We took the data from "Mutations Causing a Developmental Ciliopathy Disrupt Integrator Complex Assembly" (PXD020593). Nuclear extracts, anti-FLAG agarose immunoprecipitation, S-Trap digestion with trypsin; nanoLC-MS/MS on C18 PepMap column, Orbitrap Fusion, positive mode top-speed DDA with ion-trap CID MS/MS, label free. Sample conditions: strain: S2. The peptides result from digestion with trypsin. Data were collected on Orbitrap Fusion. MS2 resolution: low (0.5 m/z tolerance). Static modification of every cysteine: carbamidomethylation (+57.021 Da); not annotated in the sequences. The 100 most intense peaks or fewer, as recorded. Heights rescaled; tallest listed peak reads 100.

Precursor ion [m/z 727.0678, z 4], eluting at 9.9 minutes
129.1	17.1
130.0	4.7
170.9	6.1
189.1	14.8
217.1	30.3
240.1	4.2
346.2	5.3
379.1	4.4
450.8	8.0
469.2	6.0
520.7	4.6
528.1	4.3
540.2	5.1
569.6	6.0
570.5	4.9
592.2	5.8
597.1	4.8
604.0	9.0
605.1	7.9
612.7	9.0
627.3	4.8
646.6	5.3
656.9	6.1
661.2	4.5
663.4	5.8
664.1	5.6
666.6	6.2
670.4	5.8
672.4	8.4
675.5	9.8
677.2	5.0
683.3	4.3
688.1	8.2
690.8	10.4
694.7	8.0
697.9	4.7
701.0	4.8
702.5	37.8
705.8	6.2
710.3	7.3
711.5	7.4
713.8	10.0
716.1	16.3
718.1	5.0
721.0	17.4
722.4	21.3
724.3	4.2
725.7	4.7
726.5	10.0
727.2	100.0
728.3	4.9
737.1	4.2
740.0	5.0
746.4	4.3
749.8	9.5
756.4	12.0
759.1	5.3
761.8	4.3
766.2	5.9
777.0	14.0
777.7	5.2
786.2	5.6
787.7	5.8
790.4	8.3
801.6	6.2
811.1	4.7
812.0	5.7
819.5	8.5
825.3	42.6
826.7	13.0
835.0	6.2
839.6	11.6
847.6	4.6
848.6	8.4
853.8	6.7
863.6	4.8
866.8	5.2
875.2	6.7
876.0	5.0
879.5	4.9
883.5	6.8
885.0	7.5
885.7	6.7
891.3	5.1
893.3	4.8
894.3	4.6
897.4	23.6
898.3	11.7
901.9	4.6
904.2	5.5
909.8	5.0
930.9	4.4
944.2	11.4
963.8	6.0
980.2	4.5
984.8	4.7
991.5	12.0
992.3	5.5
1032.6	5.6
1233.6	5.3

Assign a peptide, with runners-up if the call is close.
SEESPEKHDTADNLEDKNSDAEESTK
Conf.: 99%
Next best: n/a

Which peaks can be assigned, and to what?
m/z 790.4: y14^2
m/z 883.5: y16^2
m/z 991.5: y18^2
m/z 825.3: y22^3
m/z 897.4: y24^3
m/z 217.1: b2
m/z 346.2: b3
m/z 721.0: b13^2
m/z 777.0: b14^2
m/z 129.1: y1-18
m/z 189.1: a2

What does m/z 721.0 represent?
The peak at m/z 721.0 belongs to b13^2, i.e. the first 13 residues (SEESPEKHDTADN), charge 2+.

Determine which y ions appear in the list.
y14, y16, y18, y22 and y24.

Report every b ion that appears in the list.
b2, b3, b13 and b14.

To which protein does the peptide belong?
Kismet, isoform C (kis, B7Z002, Drosophila melanogaster), residues 3694 to 3719 (shared; other genes: 1).